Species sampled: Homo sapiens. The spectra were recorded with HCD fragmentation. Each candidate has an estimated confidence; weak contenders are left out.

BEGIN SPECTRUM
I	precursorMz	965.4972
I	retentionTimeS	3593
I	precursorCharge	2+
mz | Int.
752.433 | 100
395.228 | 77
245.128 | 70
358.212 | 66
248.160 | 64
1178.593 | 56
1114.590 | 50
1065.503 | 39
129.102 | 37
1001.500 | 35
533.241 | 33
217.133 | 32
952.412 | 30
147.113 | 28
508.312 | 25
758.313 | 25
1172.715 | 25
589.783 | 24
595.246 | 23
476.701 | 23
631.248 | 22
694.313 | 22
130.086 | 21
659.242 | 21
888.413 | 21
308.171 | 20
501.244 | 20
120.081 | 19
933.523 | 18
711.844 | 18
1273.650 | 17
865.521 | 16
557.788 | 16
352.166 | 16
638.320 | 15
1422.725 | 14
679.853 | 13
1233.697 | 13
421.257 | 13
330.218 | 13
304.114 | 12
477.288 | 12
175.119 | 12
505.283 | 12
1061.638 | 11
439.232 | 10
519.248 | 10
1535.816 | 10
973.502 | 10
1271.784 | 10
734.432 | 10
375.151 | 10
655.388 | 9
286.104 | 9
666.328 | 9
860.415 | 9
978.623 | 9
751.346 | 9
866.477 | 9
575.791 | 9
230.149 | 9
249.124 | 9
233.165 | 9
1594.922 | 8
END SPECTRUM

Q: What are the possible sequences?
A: SSEAM[+15.9949]HVGHLIPFIFTK, probability 99%

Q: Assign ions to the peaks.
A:
immonium F 120.081
y1-H2O 129.102
y1-NH3 130.086
y1 147.113
int. PF-CO 217.133
y2-H2O 230.149
int. PF 245.128
y2 248.160
int. FT 249.124
b3-H2O 286.104
b3 304.114
int. GHL 308.171
int. IPF 358.212
b4 375.151
y3 395.228
int. GHLI 421.257
b9 2+ 476.701
int. PFIF 505.283
y4 508.312
b10 2+ 533.241
b11 2+ 589.783
b6-CH4SO 595.246
a6 631.248
b6 659.242
b7-CH4SO 694.313
b13 2+ 711.844
y6 752.433
b7 758.313
y7 865.521

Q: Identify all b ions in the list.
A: b3, b4, b6, b7, b9, b10, b11 and b13.

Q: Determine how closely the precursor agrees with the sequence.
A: Against the calculated m/z of 965.4982, the error is -1.0 ppm.

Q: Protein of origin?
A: Tryptophan--tRNA ligase, cytoplasmic (WARS1, P23381), residues 165 to 181.

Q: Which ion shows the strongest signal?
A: The identity of the m/z 752.433 peak is y6: the last 6 residues (PFIFTK), charge 1+.